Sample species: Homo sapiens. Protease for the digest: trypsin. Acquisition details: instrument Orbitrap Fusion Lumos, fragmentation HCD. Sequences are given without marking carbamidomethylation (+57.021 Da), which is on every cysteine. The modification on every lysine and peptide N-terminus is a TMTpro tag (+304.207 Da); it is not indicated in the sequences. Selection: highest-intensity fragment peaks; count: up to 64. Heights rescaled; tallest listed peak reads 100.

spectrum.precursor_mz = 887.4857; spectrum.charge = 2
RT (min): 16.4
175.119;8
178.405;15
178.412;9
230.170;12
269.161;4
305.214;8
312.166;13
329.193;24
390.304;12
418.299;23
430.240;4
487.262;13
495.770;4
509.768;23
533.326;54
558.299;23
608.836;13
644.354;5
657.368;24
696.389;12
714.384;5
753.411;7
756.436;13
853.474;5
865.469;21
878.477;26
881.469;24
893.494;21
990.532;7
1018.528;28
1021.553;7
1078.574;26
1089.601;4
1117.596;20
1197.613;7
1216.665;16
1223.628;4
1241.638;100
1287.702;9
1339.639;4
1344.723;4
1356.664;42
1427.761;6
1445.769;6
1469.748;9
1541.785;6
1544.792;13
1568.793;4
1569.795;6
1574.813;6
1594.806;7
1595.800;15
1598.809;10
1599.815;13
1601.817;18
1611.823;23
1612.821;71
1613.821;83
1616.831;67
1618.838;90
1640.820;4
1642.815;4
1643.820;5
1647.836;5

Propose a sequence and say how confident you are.
  LDYGQHVVAGTPGR: near certain, 99%

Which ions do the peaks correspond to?
- 175.119: y1+
- 305.214: tag ion
- 312.166: y3-NH3+
- 329.193: y3+
- 390.304: a1+
- 418.299: b1+
- 430.240: y4+
- 487.262: y5+
- 533.326: b2+
- 558.299: y6+
- 608.836: b8++
- 644.354: b9++
- 657.368: y7+
- 696.389: b3+
- 714.384: b11-H2O++
- 753.411: b4+
- 756.436: y8+
- 853.474: a5+
- 878.477: precursor-H2O++
- 881.469: b5+
- 893.494: y9+
- 990.532: a6+
- 1018.528: b6+
- 1021.553: y10+
- 1078.574: y11+
- 1089.601: a7+
- 1117.596: b7+
- 1216.665: b8+
- 1223.628: y12-H2O+
- 1241.638: y12+
- 1287.702: b9+
- 1339.639: y13-NH3+
- 1344.723: b10+
- 1356.664: y13+
- 1427.761: b11-H2O+
- 1445.769: b11+

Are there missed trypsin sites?
None were missed.